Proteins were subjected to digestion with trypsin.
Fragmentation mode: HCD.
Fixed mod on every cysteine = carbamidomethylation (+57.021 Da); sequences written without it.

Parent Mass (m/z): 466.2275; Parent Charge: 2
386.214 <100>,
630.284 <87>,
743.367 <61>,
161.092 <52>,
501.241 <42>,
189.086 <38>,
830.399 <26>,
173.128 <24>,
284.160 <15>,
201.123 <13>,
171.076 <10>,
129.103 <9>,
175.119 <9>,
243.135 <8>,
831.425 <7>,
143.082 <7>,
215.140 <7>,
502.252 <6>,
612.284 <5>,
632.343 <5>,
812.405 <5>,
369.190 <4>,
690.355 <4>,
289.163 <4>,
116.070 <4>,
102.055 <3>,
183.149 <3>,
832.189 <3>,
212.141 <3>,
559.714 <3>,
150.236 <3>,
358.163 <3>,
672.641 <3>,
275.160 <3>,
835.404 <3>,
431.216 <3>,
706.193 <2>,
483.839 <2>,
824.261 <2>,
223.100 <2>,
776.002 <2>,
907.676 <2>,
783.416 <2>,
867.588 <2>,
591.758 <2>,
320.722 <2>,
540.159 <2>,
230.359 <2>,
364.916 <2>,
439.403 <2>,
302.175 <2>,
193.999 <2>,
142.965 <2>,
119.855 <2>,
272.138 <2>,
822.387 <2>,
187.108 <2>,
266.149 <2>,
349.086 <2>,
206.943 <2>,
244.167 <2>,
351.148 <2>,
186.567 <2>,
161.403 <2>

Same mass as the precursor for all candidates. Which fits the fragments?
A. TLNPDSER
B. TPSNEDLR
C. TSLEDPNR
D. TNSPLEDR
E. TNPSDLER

Candidate C, TSLEDPNR. The b and y ion matches total 3 for A, 2 for B, 10 for C, 2 for D and 2 for E.

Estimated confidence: 99%
Matched peaks:
- 386.214: y3
- 630.284: y5
- 743.367: y6
- 161.092: a2
- 501.241: y4
- 189.086: b2
- 830.399: y7
- 173.128: int. SL-CO
- 284.160: b3-H2O
- 201.123: int. SL
- 171.076: b2-H2O
- 175.119: y1
- 243.135: int. LE
- 215.140: int. LE-CO
- 369.190: y3-NH3
- 289.163: y2
- 102.055: immonium E
- 358.163: int. LED
- 431.216: b4
- 302.175: b3
- 272.138: y2-NH3